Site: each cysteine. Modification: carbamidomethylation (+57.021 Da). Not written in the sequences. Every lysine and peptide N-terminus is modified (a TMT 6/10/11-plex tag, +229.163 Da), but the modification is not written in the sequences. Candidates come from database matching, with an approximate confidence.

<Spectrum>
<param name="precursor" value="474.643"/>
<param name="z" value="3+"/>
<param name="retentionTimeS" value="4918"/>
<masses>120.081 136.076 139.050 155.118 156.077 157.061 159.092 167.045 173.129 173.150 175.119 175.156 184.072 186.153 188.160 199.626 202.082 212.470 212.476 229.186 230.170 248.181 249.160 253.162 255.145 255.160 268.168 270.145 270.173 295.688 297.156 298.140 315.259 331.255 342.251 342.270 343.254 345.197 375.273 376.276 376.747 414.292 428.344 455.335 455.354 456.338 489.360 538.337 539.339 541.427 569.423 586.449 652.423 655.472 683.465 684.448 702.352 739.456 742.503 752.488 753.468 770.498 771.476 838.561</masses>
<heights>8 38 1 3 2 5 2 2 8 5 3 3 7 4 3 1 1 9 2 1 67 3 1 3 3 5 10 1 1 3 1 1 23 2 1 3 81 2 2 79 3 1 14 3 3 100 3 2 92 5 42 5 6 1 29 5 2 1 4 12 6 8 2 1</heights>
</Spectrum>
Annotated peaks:
ion	m/z
y1 +K	376.276
y2 +Y	539.339
y2 2+	270.173
y3 +L	652.423
y4 +S	739.456
b1 +L	343.254
b2 +I	456.338
b3 +I	569.423
b4 +N	683.465
b5 +S	770.498
b5-H2O	752.488
b5-NH3	753.468
a1	315.259
a2	428.344
a3	541.427
a4	655.472
a5	742.503
NS-H2O internal	184.072
NS internal	202.082
immonium Y	136.076
tag ion	230.170
Match: LIINSLYK
How sure: 99%
Next best: none
Modified residues: only the fixed ones
Formula: C62[13C]8H118N12[15N]2O16
Intensity explained: 82%
Taxon: Mus musculus
Measured neutral mass: 1420.907 Da

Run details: The sample originates from Mus musculus. Recorded for this sample: material: liver. The enzyme used for digestion was trypsin. The mass spectrometer used for acquisition was Q Exactive HF.